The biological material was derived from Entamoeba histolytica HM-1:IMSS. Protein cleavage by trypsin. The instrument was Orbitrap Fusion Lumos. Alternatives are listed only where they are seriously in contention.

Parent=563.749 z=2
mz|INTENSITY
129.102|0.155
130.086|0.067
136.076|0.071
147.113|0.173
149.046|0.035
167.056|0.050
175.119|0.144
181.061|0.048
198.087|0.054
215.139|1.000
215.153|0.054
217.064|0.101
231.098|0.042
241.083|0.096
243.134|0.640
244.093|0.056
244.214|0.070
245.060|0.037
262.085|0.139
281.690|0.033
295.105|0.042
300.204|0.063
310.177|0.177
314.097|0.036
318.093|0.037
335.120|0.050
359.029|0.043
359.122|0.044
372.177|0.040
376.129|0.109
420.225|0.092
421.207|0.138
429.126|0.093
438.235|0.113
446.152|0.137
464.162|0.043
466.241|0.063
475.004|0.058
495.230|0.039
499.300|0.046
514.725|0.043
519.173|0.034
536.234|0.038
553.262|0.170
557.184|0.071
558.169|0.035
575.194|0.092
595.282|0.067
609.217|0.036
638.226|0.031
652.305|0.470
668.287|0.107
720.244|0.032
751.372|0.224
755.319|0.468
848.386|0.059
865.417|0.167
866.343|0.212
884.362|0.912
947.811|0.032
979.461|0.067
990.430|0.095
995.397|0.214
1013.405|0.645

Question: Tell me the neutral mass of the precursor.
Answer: By the relation M = (m/z − 1.00728) × 2, M is 1125.483 Da.

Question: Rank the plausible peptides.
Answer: IEESDDQYK
ID confidence: high

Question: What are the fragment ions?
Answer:
- y1-H2O, 129.102
- y1-NH3, 130.086
- Imm-Y, 136.076
- y1, 147.113
- a2, 215.139
- b2, 243.134
- int(DQ), 244.093
- y2, 310.177
- int(SDD), 318.093
- int(DDQ), 359.122
- b3, 372.177
- y3-H2O, 420.225
- y3-NH3, 421.207
- y3, 438.235
- int(SDDQ), 446.152
- y4-NH3, 536.234
- y4, 553.262
- y5, 668.287
- y6, 755.319
- y7, 884.362
- y8-H2O, 995.397
- y8, 1013.405
Probable second peptide in the scan: M(+15.99)NNVGEQYR (2+, m/z 563.75): y1 175.119, b2 262.085, b3 376.129, y3 466.241, y4 595.282, y5 652.305, y6 751.372, y7 865.417, y8 979.461